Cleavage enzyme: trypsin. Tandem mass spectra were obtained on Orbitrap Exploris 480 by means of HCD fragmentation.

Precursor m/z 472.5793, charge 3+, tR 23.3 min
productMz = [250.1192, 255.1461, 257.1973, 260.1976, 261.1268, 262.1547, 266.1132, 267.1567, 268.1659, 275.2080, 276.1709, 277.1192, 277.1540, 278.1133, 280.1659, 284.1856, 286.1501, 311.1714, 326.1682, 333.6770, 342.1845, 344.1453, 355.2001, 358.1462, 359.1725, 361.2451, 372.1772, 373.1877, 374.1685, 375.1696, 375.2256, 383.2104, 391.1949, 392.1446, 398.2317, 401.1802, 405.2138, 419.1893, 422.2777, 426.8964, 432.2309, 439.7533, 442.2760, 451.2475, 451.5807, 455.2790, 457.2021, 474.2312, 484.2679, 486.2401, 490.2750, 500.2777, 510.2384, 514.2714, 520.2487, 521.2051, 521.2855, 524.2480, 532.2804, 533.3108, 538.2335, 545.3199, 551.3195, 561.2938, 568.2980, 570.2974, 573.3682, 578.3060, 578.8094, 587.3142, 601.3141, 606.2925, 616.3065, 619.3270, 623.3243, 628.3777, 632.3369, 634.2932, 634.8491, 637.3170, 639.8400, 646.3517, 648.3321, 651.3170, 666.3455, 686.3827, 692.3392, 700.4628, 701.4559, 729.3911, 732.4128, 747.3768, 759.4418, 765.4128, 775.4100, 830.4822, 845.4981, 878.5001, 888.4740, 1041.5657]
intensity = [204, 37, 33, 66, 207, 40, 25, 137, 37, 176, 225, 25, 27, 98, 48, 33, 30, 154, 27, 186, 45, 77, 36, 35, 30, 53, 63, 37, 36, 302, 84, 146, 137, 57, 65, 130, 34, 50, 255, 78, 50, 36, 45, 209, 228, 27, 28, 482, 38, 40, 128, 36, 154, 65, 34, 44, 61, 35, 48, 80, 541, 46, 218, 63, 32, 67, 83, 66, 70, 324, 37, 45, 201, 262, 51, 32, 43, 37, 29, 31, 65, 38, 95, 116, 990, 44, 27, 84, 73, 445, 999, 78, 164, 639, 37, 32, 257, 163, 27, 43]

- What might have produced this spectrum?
  M[Oxidation]INYLVDEFKK, probability 0.99

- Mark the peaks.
  257.1973,y(2)-H2O
261.1268,b(2)
267.1567,y(4)-H2O 2+
275.2080,y(2)
311.1714,b(3)-CH4SO
333.6770,y(5) 2+
344.1453,int VDE
358.1462,b(3)-NH3
375.1696,b(3)
383.2104,y(6) 2+
391.1949,int INY
392.1446,int DEF
405.2138,int EFK
422.2777,y(3)
439.7533,y(7) 2+
451.2475,prec-CH4SO 3+
451.5807,prec-CH4SO 3+ M+1
510.2384,a(4)
521.2051,b(4)-NH3
521.2855,y(8) 2+
533.3108,y(4)-H2O
538.2335,b(4)
551.3195,y(4)
578.3060,y(9) 2+
578.8094,y(9) 2+ M+1
623.3243,a(5)
634.2932,b(5)-NH3
634.8491,y(10) 2+
648.3321,y(5)-H2O
651.3170,b(5)
666.3455,y(5)
686.3827,b(6)-CH4SO
765.4128,y(6)
878.5001,y(7)
1041.5657,y(8)
Probably mixed in: VLLEELTK [z=2] - y(3) 361.2451, y(5) 619.3270, y(6) 732.4128, y(7) 845.4981